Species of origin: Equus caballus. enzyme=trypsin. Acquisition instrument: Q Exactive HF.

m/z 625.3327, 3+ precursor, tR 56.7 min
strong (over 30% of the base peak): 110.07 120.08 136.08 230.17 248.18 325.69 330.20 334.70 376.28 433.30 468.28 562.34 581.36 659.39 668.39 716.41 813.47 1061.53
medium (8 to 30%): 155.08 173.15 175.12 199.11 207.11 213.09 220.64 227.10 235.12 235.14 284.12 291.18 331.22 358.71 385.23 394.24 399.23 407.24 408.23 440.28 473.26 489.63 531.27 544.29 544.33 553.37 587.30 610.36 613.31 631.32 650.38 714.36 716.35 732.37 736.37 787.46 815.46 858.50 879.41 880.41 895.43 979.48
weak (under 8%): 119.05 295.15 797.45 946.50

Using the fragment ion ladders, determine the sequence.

The precursor m/z of 625.3327 at charge 3+ translates to a neutral mass of 1872.976 Da.

The y series goes from the C-terminus, and its starting value is water plus a proton (19.018):
y1 376.28: +357.26 = K(+229.16)
y2 433.30: +57.02 = G
y3 562.34: +129.04 = E
y4 659.39: +97.05 = P
y5 716.41: +57.02 = G
y6 813.47: +97.06 = P
Subtract the last y ion from the whole peptide (MH+): 1060.51 = a gap, left open

Here is the b series, read from the N-terminus and starting from a proton (1.007):
b1 331.22: +330.21 = T with the terminal +229.16
b2 468.28: +137.06 = H
b3 581.36: +113.08 = L/I
b4 668.39: +87.03 = S
b5 815.46: +147.07 = F
b6 946.50: +131.04 = M
b7 1061.53: +115.03 = D

The peptide in the match is [+229.1629]-THLSFMDPGPEGK[+229.1629], at 1872.981 Da by calculation. These steps cannot tell L from I.

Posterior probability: 99%
Matched peaks: immonium H (110.07); immonium F (120.08); internal PG (155.08); internal PE-CO (199.11); internal DP (213.09); internal PE (227.10); intact tag (230.17); internal GPE (284.12); b3^2+ (291.18); b4-H2O^2+ (325.69); y4^2+ (330.20); b1 (331.22); b4^2+ (334.70); y5^2+ (358.71); y1 (376.28); b5-H2O^2+ (399.23); y6^2+ (407.24); b5^2+ (408.23); y2 (433.30); a2 (440.28); b2 (468.28); b7^2+ (531.27); y3-H2O (544.33); a3 (553.37); y3 (562.34); b3 (581.36); b4-H2O (650.38); y4 (659.39); b4 (668.39); y5 (716.41); a5 (787.46); b5-H2O (797.45); y6 (813.47); b5 (815.46); b6 (946.50); b7 (1061.53)